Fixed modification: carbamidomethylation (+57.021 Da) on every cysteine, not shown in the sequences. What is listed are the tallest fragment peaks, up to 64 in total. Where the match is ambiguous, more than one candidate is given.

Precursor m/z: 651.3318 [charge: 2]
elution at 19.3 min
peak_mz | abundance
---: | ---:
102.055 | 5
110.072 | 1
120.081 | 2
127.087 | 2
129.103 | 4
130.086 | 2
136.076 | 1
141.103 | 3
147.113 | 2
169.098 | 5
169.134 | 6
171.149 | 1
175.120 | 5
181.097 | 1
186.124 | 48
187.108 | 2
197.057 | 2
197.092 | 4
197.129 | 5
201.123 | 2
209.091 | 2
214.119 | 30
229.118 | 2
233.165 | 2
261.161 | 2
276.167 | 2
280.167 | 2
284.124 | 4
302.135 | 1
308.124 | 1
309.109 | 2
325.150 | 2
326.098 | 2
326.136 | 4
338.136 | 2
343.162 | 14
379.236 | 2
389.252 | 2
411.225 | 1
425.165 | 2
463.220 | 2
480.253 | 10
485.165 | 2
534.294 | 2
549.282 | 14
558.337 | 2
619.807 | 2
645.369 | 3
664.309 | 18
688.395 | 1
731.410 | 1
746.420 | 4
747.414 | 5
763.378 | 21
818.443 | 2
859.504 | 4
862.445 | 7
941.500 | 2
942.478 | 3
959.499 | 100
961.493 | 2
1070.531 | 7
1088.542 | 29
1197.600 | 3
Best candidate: NVEPVVDCLTR, 0.99
Modifications: only the fixed ones
Molecular formula: C54H92N16O19S
Calculated mass: 1300.6445 Da
Precursor mass error: +3.5 ppm
Bond coverage: 9 of 10
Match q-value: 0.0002
Order not fixed by the main ion series: N1-V2
Fragment assignments: {"102.055": "immonium E", "169.134": "int. PV-CO", "175.120": "y1", "186.124": "a2", "197.092": "b2-NH3", "197.129": "int. PV", "201.123": "int. VE-CO", "214.119": "b2", "229.118": "int. VE", "276.167": "y2", "325.150": "b3-H2O", "326.136": "b3-NH3", "343.162": "b3", "389.252": "y3", "411.225": "int. PVVD", "480.253": "y8^2+", "549.282": "y4", "664.309": "y5", "763.378": "y6", "862.445": "y7", "942.478": "y8-NH3", "959.499": "y8", "1070.531": "y9-H2O", "1088.542": "y9"}

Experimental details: The sample under study is from Vibrio cholerae O1 biovar El Tor str. N16961. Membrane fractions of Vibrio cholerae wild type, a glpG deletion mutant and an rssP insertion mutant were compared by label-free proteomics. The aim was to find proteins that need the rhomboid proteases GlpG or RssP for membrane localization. The sample was digested using trypsin. Tandem mass spectra were obtained on Orbitrap Fusion Lumos.